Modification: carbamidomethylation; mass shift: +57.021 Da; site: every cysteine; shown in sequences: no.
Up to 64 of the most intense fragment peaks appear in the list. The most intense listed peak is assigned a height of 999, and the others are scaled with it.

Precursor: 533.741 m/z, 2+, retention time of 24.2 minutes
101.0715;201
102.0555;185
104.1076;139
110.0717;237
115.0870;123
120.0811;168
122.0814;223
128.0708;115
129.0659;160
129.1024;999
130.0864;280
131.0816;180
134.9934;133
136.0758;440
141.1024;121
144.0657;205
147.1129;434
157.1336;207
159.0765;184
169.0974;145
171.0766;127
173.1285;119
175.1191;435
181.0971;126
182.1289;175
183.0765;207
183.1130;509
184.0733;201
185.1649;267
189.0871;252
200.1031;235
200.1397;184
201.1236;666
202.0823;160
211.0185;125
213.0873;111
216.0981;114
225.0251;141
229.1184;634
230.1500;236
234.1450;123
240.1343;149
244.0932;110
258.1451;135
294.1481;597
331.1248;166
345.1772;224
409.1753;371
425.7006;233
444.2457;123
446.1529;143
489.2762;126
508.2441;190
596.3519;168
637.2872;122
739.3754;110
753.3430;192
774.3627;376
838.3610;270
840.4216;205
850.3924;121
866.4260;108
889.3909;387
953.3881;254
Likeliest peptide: IDSNEVDM(+15.99)K, probability 99%
Mods: oxidation on M8 | Chemical formula: C42H71N11O19S | Matched intensity: 45% | Bonds covered: 7 of 8 | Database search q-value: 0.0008 | Neutral mass: 1065.467 Da | Order not shown by the fragments: S3-N4
Ion assignments:
147.1129	y1
294.1481	y2
409.1753	y3
508.2441	y4
637.2872	y5
838.3610	y7
953.3881	y8
229.1184	b2
129.1024	y1-18
130.0864	y1-17
230.1500	y2-64
345.1772	y3-64
444.2457	y4-64
774.3627	y7-64
889.3909	y8-64
201.1236	a2
331.1248	internal-SNE
446.1529	internal-DSNE
102.0555	imm. E

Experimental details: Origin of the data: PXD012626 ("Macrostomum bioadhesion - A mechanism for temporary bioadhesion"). Species: Macrostomum lignano. Sample conditions: strain: DV1. Digested with trypsin. Acquisition details: instrument Q Exactive, fragmentation HCD.